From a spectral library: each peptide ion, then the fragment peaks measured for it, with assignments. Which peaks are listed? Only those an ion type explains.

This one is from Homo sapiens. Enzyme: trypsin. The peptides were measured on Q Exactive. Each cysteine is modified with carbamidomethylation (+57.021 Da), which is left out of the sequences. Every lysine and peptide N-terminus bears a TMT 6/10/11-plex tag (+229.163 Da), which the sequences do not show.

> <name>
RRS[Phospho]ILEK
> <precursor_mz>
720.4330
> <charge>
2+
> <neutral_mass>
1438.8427
230.1702 <100.0> cleaved tag; 376.2757 <24.0> y1; 386.2715 <13.8> b1; 505.3181 <7.0> y2; 542.3719 <14.8> b2; 618.4042 <8.4> y3;
671.4423 <36.8> prec-H3PO4²⁺; 731.4852 <8.0> y4; 800.5079 <26.7> y5-H3PO4
Probability: 90%